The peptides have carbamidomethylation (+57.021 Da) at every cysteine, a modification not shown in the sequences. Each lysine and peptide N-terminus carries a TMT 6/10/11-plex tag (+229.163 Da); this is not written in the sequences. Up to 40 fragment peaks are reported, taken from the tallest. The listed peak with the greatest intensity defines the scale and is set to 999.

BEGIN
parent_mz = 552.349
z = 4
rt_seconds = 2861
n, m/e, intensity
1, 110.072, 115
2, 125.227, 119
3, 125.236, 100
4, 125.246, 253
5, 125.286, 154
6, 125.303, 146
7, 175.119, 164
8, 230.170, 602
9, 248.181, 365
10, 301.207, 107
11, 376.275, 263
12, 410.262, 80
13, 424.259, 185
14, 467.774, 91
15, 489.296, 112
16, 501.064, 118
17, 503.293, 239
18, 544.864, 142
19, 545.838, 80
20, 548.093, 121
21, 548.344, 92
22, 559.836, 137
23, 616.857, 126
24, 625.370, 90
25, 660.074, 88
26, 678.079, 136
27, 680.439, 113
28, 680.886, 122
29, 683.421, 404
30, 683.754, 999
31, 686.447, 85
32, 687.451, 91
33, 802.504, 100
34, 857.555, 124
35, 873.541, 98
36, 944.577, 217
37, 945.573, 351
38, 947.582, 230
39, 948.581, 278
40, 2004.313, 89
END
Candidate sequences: {"KMESALNQLKK": "99%"}
Explained intensity: 30% | Bonds covered: 7 of 10 | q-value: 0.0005 | Species: Gadus morhua
Peak assignments: 230.17 tag ion, 376.28 y1, 424.26 b3^2, 467.77 b4^2, 503.29 b5^2, 544.86 y5^2, 548.09 p-17^4, 548.34 p-17^4 13C, 559.84 b6^2, 616.86 b7^2, 680.44 y8^2, 680.89 b8^2

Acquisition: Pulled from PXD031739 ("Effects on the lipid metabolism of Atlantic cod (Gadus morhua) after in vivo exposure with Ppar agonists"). Taxonomy: Gadus morhua. Sample conditions: material: liver. Cleaved with trypsin. Fragmentation by HCD; spectra measured on Q Exactive.